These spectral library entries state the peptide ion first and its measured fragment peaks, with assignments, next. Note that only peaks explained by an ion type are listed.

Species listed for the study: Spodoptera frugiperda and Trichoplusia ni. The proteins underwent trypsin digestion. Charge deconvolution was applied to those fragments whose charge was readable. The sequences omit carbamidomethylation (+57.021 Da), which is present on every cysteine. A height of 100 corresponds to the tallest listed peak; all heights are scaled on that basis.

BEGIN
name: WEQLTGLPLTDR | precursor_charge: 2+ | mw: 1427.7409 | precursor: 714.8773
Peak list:
1. ion 872.4743: 100 y8
2. ion 771.4398: 55 y7
3. ion 601.3306: 55 y5
4. ion 1113.6300: 43 y10
5. ion 985.5768: 41 y9
6. ion 159.0922: 17 imm W
7. ion 175.1190: 17 y1
8. ion 427.1646: 11 b3-17
END
Probability correct: 0.99

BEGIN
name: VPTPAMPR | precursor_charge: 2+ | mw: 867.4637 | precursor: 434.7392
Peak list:
1. ion 571.3027: 100 y5
2. ion 672.3514: 23 y6
3. ion 769.4038: 17 y7
4. ion 199.1081: 12 int PT
5. ion 171.1131: 11 int PT-28
6. ion 474.2496: 11 y4
7. ion 169.1339: 6 a2
8. ion 197.1288: 6 b2
9. ion 175.1193: 5 y1
10. ion 403.2130: 4 y3
11. ion 255.1456: 4 y2-17
12. ion 654.3405: 3 y6-18
13. ion 272.1725: 3 y2
14. ion 298.1758: 2 b3
END
Probability correct: 0.99

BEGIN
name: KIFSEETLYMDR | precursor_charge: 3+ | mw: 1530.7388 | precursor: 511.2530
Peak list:
1. ion 584.2500: 100 y4
2. ion 421.1852: 38 y3
3. ion 697.3356: 24 y5
4. ion 835.4294: 22 b7
5. ion 136.0758: 21 imm Y
6. ion 175.1202: 20 y1
7. ion 817.4138: 14 b7-18
8. ion 605.3286: 10 b5
9. ion 734.3690: 9 b6
10. ion 798.3829: 8 y6
11. ion 120.0805: 5 imm F
12. ion 807.4244: 5 a7
13. ion 273.1199: 4 y2-17
14. ion 948.5078: 4 b8
15. ion 290.1483: 3 y2
END
Probability correct: 0.99